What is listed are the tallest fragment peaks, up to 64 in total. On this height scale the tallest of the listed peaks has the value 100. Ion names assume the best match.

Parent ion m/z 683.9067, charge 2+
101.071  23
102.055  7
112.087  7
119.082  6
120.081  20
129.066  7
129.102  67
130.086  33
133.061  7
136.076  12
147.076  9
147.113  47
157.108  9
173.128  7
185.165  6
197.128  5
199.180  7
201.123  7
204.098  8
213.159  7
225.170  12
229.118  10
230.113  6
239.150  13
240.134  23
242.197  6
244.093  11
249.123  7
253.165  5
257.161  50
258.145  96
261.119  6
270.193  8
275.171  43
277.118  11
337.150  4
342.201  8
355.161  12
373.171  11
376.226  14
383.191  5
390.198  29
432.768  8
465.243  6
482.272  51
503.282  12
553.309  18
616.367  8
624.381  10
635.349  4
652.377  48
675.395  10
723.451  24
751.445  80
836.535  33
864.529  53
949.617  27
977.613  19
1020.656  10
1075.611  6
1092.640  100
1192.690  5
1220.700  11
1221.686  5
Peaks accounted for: 147.113 is y1 +K | 275.171 is y2 +Q | 390.198 is y3 +D | 503.282 is y4 +I | 616.367 is y5 +I | 270.193 is b2 +RL | 482.272 is b4 +PD | 553.309 is b5 +A | 652.377 is b6 +V | 751.445 is b7 +V | 376.226 is b7^2 | 864.529 is b8 +I | 432.768 is b8^2 | 977.613 is b9 +I | 1092.640 is b10 +D | 1220.700 is b11 +Q | 129.102 is y1-H2O | 130.086 is y1-NH3 | 257.161 is y2-H2O | 258.145 is y2-NH3 | 373.171 is y3-NH3 | 1192.690 is y11-H2O | 253.165 is b2-NH3 | 465.243 is b4-NH3 | 635.349 is b6-NH3 | 1075.611 is b10-NH3 | 242.197 is a2 | 624.381 is a6 | 723.451 is a7 | 836.535 is a8 | 949.617 is a9 | 675.395 is prec-NH3^2 | 185.165 is internal-VI-CO | 201.123 is internal-ID-CO | 213.159 is internal-VI | 229.118 is internal-ID | 244.093 is internal-DQ | 342.201 is internal-IID | 383.191 is internal-PDAV | 101.071 is imm(Q) | 112.087 is imm(R-NH3)
Proposed peptides:
#1 RLPDAVVIIDQK | 99%
Modifications: none
Formula: C61H107N17O18
Error: +0.6 ppm
Intensity explained: 83%
Cleavages seen: 9 of 11
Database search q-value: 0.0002
Residues the ladder does not order: R1-L2, P3-D4

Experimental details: Material from Synechococcus elongatus PCC 7942 = FACHB-805 was analysed. The sample: strain: PCC 7942; material: isolated thylakoid membranes; genotype: wild type; medium: BG11; treatment: growth light (40 µmol photons m-2 s-1); time: 14 days. The protein sample was treated with trypsin for digestion. Which instrument? Q Exactive.